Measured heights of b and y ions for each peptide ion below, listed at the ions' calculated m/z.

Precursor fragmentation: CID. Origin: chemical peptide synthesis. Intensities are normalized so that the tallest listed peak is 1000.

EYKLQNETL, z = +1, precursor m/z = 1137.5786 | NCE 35
(362.192,10) "y3"
(421.208,170) "b3"
(476.235,50) "y4"
(534.292,370) "b4"
(604.294,240) "y5"
(662.351,530) "b5"
(717.378,350) "y6"
(776.394,340) "b6"
(845.473,1000) "y7"
(905.436,880) "b7"
(1006.484,720) "b8"
(1008.536,590) "y8"

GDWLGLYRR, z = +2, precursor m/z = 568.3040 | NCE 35
(175.119,10) "y1"
(332.698,10) "y5++"
(359.135,30) "b3"
(389.240,10) "y6++"
(481.248,40) "b8++"
(482.280,1000) "y7++"
(529.241,30) "b5"
(664.389,40) "y5"
(961.489,30) "b8"

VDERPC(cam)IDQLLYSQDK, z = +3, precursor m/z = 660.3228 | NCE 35
(215.103,10) "b2"
(262.140,20) "y2"
(377.193,50) "y6++"
(379.169,10) "b6++"
(390.198,80) "y3"
(433.735,30) "y7++"
(435.711,40) "b7++"
(477.230,340) "y4"
(493.224,130) "b8++"
(497.764,50) "y8++"
(500.246,50) "b4"
(555.277,50) "y9++"
(557.253,400) "b9++"
(611.819,30) "y10++"
(613.795,610) "b10++"
(640.294,1000) "y5"
(670.337,560) "b11++"
(740.361,60) "y12++"
(751.869,370) "b12++"
(753.378,880) "y6"
(757.330,30) "b6"
(795.385,120) "b13++"
(818.412,10) "y13++"
(859.414,60) "b14++"
(866.462,180) "y7"
(870.414,70) "b7"
(882.933,160) "y14++"
(916.928,100) "b15++"
(940.446,90) "y15++"
(985.441,60) "b8"
(994.520,50) "y8"
(1109.547,40) "y9"
(1113.499,70) "b9"
(1226.583,50) "b10"

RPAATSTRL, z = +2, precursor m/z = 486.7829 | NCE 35
(254.161,40) "b2"
(325.198,30) "b3"
(389.251,10) "y3"
(396.235,40) "b4"
(408.732,180) "y8++"
(421.236,1000) "b8++"
(497.283,60) "b5"
(577.330,20) "y5"
(584.315,80) "b6"
(648.367,50) "y6"
(685.363,130) "b7"
(719.405,60) "y7"
(816.457,570) "y8"

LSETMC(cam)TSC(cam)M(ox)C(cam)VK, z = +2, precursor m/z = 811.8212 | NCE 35
(330.166,20) "b3"
(406.212,70) "y3"
(431.214,120) "b4"
(451.182,20) "y7++"
(531.198,50) "y8++"
(553.247,110) "y4"
(562.254,110) "b5"
(596.718,50) "y9++"
(647.242,90) "y10++"
(711.763,100) "y11++"
(713.278,250) "y5"
(722.285,50) "b6"
(755.279,60) "y12++"
(800.310,470) "y6"
(823.332,10) "b7"
(901.358,510) "y7"
(910.365,20) "b8"
(1061.388,1000) "y8"
(1070.395,20) "b9"
(1192.429,290) "y9"
(1217.431,30) "b10"
(1293.476,210) "y10"
(1377.461,20) "b11"
(1422.519,20) "y11"
(1476.530,140) "b12"

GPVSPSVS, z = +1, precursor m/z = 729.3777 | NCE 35
(254.150,30) "b3"
(341.182,50) "b4"
(389.203,570) "y4"
(438.235,20) "b5"
(476.235,270) "y5"
(525.267,70) "b6"
(624.335,1000) "b7"

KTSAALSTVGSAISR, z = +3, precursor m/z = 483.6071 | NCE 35
(175.119,40) "y1"
(262.151,100) "y2"
(267.156,20) "y5++"
(286.674,80) "b6++"
(295.666,60) "y6++"
(330.190,20) "b7++"
(345.201,60) "y7++"
(375.235,380) "y3"
(380.714,60) "b8++"
(395.725,40) "y8++"
(430.248,720) "b9++"
(439.241,40) "y9++"
(446.272,140) "y4"
(458.759,140) "b10++"
(459.256,120) "b5"
(502.275,80) "b11++"
(531.301,20) "y11++"
(533.304,180) "y5"
(537.793,480) "b12++"
(566.820,40) "y12++"
(572.340,280) "b6"
(590.326,1000) "y6"
(594.335,120) "b13++"
(610.336,720) "y13++"
(637.851,100) "b14++"
(659.372,60) "b7"
(660.859,60) "y14++"
(689.394,80) "y7"
(760.420,120) "b8"
(859.488,60) "b9"

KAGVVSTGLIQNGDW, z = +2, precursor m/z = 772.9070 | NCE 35
(320.124,60) "y2"
(356.229,90) "b4"
(377.146,30) "y3"
(455.298,330) "b5"
(491.188,140) "y4"
(542.330,130) "b6"
(584.838,80) "b12++"
(613.349,50) "b13++"
(619.247,430) "y5"
(643.377,190) "b7"
(670.862,510) "b14++"
(700.399,70) "b8"
(732.331,250) "y6"
(813.483,430) "b9"
(845.415,40) "y7"
(902.437,140) "y8"
(926.567,1000) "b10"
(1003.484,140) "y9"
(1054.625,540) "b11"
(1090.516,410) "y10"
(1168.668,160) "b12"
(1189.585,140) "y11"
(1225.690,90) "b13"
(1288.653,10) "y12"
(1340.717,90) "b14"
(1345.675,30) "y13"